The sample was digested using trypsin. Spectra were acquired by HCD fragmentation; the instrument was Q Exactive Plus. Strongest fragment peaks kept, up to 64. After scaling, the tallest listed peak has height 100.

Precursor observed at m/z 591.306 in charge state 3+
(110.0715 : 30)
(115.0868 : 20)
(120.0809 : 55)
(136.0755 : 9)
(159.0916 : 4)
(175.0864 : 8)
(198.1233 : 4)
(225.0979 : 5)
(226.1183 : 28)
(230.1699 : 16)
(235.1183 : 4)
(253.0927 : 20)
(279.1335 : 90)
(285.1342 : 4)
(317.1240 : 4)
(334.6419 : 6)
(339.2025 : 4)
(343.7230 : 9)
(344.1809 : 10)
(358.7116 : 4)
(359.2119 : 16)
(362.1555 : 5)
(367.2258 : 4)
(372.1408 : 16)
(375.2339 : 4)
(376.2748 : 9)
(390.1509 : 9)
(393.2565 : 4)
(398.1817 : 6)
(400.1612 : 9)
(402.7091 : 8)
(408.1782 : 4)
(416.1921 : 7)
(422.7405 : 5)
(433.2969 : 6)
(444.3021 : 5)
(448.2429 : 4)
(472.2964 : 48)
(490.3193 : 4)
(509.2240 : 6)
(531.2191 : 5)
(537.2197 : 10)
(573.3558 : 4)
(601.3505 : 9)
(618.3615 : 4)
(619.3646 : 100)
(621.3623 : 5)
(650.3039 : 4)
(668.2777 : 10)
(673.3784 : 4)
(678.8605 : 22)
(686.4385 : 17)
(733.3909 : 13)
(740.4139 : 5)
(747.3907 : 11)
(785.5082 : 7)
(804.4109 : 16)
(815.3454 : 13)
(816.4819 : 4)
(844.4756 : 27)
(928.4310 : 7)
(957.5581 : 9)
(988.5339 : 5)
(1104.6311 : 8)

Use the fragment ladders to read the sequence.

Taking the precursor at m/z 591.306 with its charge of 3+, we get a neutral mass of 1770.896 Da.

y series, C-terminal end first, starting from the mass of water plus a proton (19.018):
y2 279.1335: +260.1157 = a gap that could be L/I + M(+15.99), or P + Y
y3 416.1921: +137.0586 = H
y4 531.2191: +115.0270 = D
y5 668.2777: +137.0586 = H
y6 815.3454: +147.0677 = F
y7 928.4310: +113.0856 = L/I
Between the last y ion and the whole peptide (MH+): 843.47 = a gap of unknown composition

b fragments, read from the N-terminus, starting with one proton (1.007):
b1 359.2119: +358.2046 = E with the terminal +229.16
b2 472.2964: +113.0845 = L/I
b3 619.3646: +147.0682 = F
b5 844.4756: +225.1110 = a gap that could be P + Q
b6 957.5581: +113.0825 = L/I
b7 1104.6311: +147.0730 = F

Putting the steps together: (tmt)-ELF<gap 225.1110>LFHDH<gap 260.1157>. This is not a full sequence. I and L are not distinguished.

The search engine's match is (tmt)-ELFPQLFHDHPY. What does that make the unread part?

PQ accounts for the 225.1110 gap (calc. 225.111).
PY accounts for the 260.1157 gap (calc. 260.116).
Whole peptide: calculated 1770.893 Da, measured 1770.896.

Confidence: 99%
Peak labels:
H immonium	110.0715
F immonium	120.0809
Y immonium	136.0755
int PQ-CO	198.1233
int HD-CO	225.0979
int PQ	226.1183
whole tag	230.1699
int HP	235.1183
int HD	253.0927
y2	279.1335
int FH	285.1342
y5(2+)	334.6419
int PQL	339.2025
b1	359.2119
int HDH	390.1509
y3-H2O	398.1817
int FHD	400.1612
y6(2+)	408.1782
y3	416.1921
a2	444.3021
b2	472.2964
y4	531.2191
int FHDH	537.2197
b3-H2O	601.3505
b3	619.3646
y5	668.2777
b9(2+)	678.8605
b10(2+)	747.3907
y6	815.3454
a5	816.4819
b5	844.4756
y7	928.4310
b6	957.5581
b7	1104.6311